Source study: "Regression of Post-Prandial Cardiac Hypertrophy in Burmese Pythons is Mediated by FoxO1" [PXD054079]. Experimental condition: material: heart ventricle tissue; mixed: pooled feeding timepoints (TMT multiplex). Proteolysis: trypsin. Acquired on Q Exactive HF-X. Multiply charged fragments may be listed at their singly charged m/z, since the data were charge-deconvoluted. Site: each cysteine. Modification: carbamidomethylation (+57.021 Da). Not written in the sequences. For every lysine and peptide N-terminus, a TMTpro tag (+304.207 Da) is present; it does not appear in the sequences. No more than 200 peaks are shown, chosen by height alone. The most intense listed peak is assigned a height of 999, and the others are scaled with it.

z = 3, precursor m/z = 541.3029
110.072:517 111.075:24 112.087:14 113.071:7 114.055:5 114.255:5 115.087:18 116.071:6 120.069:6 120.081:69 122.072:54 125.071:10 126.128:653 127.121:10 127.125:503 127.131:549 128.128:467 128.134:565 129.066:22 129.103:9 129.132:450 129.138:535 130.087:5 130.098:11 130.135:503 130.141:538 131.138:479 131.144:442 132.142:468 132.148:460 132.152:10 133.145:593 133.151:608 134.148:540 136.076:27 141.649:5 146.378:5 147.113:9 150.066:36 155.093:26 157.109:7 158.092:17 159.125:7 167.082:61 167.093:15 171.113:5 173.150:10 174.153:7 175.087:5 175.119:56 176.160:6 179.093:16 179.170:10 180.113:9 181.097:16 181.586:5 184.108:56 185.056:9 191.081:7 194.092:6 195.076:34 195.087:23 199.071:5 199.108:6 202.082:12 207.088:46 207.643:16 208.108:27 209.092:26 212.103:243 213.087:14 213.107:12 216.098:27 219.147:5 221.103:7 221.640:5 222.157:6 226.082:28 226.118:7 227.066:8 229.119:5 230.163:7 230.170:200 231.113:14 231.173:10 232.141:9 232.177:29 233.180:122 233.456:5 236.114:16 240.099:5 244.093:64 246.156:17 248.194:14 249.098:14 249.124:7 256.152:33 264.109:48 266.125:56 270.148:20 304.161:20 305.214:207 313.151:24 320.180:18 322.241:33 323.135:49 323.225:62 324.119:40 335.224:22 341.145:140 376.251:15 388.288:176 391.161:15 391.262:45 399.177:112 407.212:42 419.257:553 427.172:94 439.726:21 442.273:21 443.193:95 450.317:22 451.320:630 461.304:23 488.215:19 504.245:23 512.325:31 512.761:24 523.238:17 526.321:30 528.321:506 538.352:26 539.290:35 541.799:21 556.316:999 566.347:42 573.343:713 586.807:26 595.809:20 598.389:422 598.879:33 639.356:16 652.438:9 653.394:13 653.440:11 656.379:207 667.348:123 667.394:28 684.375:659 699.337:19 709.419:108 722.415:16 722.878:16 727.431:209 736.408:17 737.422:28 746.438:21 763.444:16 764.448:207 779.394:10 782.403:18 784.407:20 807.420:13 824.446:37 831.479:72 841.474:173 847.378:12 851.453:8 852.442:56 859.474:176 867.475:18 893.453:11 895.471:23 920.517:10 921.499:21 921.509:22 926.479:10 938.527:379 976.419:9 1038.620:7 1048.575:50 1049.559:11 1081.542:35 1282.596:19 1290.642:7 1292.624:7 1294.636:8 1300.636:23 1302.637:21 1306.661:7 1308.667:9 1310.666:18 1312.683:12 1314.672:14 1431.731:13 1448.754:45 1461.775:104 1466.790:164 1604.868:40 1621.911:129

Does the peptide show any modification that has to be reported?
No modifications to list.

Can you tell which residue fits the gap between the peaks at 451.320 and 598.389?
The distance between the peaks is 147.069, which fits the residue mass of phenylalanine (F), 147.068.

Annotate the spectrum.
y1: 451.320
y2: 598.389
y3: 727.431
y4: 841.474
y5: 938.527
b1: 419.257
b2: 556.316
b3: 684.375
b5: 895.471
b6(2+): 512.761
y3-18: 709.419
y4-17: 824.446
y5-18: 920.517
y5-17: 921.499
y6-18: 1048.575
y6-17: 1049.559
b2-17: 539.290
b2-17(2+): 270.148
b3-17: 667.348
b5-17(2+): 439.726
b6-17(2+): 504.245
a1: 391.262
a2: 528.321
a3: 656.379
a5: 867.475
int(PN-28): 184.108
int(PN): 212.103
int(NE-28): 216.098
int(NE-18): 226.082
int(QP): 226.118
int(NE): 244.093
int(HQ): 266.125
int(PNE-18): 323.135
int(PNE): 341.145
int(NEF): 391.161
int(PNEF): 488.215
imm. H: 110.072
imm. F: 120.081
cleaved tag: 305.214
reporter: 126.128
reporter: 127.121
reporter: 127.125
reporter: 127.131
reporter: 128.128
reporter: 128.134
reporter: 129.132
reporter: 129.138
reporter: 130.135
reporter: 130.141
reporter: 131.138
reporter: 131.144
reporter: 132.142
reporter: 132.148
reporter: 132.152
reporter: 133.145
reporter: 133.151
reporter: 134.148
imm. H isotope: 111.075
int(PN) isotope: 213.107

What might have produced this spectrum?
NHQPNEFK (0.99)

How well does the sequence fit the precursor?
Calc. m/z 541.3029, error 0.0 ppm.

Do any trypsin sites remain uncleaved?
Missed sites: 0.

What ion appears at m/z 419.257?
m/z: 419.257 | Ion: b1 | Description: the first residue (N), charge 1+